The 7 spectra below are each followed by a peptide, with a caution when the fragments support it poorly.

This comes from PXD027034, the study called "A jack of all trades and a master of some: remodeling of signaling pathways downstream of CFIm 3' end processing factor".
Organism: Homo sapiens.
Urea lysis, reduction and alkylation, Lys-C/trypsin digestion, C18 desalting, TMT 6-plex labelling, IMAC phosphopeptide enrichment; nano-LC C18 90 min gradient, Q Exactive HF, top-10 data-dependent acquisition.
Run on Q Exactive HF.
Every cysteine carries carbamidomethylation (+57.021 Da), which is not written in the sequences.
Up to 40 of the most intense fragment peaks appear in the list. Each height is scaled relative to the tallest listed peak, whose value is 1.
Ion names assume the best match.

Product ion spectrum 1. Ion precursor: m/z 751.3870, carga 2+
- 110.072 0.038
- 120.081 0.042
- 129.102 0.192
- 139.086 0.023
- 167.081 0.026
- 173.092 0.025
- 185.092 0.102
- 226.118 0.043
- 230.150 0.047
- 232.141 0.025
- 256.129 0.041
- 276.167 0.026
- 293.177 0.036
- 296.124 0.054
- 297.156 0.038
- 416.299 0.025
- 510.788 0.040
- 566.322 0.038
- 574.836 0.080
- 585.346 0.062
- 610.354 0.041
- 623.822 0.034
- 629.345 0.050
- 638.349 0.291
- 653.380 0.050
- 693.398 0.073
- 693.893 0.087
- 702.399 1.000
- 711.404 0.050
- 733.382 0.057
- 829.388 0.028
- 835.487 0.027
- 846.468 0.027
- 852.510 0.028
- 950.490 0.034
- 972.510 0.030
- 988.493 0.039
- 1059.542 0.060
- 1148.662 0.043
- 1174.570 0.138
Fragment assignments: -
Best hit: unassigned

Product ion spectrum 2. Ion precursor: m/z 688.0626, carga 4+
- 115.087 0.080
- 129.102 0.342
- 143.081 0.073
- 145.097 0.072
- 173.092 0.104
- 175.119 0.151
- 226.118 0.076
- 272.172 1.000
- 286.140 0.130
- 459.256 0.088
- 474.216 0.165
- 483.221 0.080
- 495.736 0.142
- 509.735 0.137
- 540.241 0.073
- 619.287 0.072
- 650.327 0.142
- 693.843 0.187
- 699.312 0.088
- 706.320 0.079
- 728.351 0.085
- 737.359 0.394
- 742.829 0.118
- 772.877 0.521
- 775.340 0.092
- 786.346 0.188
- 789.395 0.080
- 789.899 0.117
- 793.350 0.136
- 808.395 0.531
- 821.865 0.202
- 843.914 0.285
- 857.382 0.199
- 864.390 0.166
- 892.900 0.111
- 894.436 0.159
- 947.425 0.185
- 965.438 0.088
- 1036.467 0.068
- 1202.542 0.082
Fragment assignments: y2 at 272.172, y15-H3PO4++ at 808.395, y14-H3PO4++ at 772.877, y13-H3PO4++ at 737.359, y16-H3PO4++ at 843.914, y14++ at 821.865, y15++ at 857.382, y13++ at 786.346, y12-H3PO4++ at 693.843, b10-H2O at 947.425, b9 at 864.390, b10-H2O++ at 474.216, y17-H3PO4++ at 894.436, y1 at 175.119, y11-H3PO4++ at 650.327, b11-H2O++ at 509.735, b8 at 793.350, y12++ at 742.829, y16++ at 892.900, int AT at 173.092, b8-H2O at 775.340, b5 at 459.256, b10 at 965.438, y11++ at 699.312, int AA-CO at 115.087, b10++ at 483.221, b7 at 706.320, int AA at 143.081, b6 at 619.287, int AT-CO at 145.097, b11 at 1036.467
Best hit: KASATCSSATAAASSGLEEWTSRS[Phospho]PR
Probability: 90%
Lower-ranked matches: KASATCSSATAAASSGLEEWTS[Phospho]RSPR (5%)
Too few site-determining ions to place the modification firmly.

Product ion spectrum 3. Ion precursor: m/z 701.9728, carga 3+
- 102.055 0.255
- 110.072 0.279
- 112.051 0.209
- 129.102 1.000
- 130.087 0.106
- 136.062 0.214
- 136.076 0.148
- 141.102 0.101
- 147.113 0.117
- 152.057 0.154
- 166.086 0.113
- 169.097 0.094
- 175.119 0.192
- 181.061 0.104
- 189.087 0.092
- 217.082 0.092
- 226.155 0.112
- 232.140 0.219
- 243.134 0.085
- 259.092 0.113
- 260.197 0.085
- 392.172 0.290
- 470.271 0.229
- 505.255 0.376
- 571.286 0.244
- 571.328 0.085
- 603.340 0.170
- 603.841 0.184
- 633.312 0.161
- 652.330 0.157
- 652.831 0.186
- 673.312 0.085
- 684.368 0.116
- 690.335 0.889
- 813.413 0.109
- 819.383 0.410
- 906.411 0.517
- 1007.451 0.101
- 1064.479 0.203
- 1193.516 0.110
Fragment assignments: y6 at 690.335, y8 at 906.411, y7 at 819.383, y4 at 505.255, y3 at 392.172, E immonium at 102.055, b7-H3PO4 at 571.286, y2 at 232.140, y10 at 1064.479, y1 at 175.119, y5 at 633.312, b8-H3PO4 at 684.368, int EE at 259.092, y11 at 1193.516, b9-H3PO4 at 813.413, y9 at 1007.451, int TS at 189.087, int SE at 217.082, int LE at 243.134, y6-NH3 at 673.312
Best hit: S[Phospho]SKSAGALEEGTSEGQLCGR
Probability: 40%
Lower-ranked matches: SSKS[Phospho]AGALEEGTSEGQLCGR (35%); SS[Phospho]KSAGALEEGTSEGQLCGR (25%)
Too few site-determining ions to place the modification firmly.

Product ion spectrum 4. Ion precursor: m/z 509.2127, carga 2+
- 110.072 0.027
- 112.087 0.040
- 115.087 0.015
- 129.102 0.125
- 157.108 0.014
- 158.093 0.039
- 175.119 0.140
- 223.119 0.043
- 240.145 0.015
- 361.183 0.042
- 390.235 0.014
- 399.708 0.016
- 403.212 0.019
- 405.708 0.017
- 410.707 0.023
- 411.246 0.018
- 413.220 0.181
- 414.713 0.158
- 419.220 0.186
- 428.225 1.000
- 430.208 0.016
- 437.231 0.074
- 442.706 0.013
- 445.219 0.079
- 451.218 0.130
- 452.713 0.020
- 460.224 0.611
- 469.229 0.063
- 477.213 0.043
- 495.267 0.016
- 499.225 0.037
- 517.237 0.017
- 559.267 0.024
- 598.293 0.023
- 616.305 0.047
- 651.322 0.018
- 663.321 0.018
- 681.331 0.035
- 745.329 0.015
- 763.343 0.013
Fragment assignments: parent-H3PO4++ at 460.224, y1 at 175.119, b6-H3PO4 at 616.305, parent-CH4SO++ at 477.213, y3 at 361.183, R-NH3 immonium at 112.087, y1-NH3 at 158.093, b5-H3PO4 at 559.267, b3 at 403.212, y5-H3PO4 at 517.237, y4-H3PO4 at 430.208, b2-CH4SO at 240.145, b7-H3PO4 at 745.329, y1-H2O at 157.108
Best hit: M[Oxidation]RVSS[Phospho]GER
Probability: 75%
Lower-ranked matches: M[Oxidation]RVS[Phospho]SGER (20%)
Too few site-determining ions to place the modification firmly.

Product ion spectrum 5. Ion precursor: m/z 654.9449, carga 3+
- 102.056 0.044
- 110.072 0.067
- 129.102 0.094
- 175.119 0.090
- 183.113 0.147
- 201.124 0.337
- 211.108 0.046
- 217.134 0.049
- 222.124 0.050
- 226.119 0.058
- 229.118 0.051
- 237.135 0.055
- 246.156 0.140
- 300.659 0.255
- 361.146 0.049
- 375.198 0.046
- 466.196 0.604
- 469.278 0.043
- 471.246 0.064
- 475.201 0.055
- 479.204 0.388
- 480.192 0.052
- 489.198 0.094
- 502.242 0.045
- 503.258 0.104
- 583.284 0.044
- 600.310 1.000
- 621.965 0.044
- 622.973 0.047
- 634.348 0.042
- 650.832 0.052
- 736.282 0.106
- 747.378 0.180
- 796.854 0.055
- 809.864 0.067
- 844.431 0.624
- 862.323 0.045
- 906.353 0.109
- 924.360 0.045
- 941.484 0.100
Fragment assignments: y5 at 600.310, y7 at 844.431, a2 at 201.124, y5++ at 300.659, y6 at 747.378, y2 at 246.156, b8-H2O at 736.282, y4 at 503.258, y8 at 941.484, y1 at 175.119, H immonium at 110.072, y8++ at 471.246, int PQ at 226.119, b2 at 229.118, y3 at 375.198, b2-H2O at 211.108, b10-H3PO4 at 924.360, a1 at 102.056, y5-NH3 at 583.284
Best hit: EVGGGHGCTS[Phospho]PPFPQEAR
Probability: 75%
Lower-ranked matches: EVGGGHGCT[Phospho]SPPFPQEAR (20%)
Too few site-determining ions to place the modification firmly.

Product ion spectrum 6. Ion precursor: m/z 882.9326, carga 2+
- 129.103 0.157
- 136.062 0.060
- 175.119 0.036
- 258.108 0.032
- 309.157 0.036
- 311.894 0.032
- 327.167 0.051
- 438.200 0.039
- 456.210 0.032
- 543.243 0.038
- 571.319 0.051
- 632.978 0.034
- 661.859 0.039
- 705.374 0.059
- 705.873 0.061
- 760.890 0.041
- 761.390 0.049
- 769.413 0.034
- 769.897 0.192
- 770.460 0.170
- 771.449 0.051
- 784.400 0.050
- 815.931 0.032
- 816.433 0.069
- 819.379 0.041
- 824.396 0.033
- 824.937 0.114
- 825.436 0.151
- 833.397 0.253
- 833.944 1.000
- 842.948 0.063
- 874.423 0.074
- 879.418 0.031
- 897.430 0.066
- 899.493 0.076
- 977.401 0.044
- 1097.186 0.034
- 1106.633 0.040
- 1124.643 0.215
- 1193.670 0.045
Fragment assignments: -
Best hit: no peptide assigned

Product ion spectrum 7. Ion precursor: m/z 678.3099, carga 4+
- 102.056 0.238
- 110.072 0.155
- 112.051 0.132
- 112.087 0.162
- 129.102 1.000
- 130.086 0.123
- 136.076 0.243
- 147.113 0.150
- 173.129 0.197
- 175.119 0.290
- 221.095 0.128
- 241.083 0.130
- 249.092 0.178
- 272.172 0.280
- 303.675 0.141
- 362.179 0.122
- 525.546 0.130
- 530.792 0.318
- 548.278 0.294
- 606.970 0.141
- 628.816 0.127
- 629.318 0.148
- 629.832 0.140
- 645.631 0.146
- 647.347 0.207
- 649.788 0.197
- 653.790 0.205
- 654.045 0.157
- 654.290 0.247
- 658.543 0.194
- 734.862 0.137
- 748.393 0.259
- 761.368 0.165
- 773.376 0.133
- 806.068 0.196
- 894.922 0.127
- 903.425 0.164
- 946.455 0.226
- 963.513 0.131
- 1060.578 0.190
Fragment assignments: -
Best hit: not identified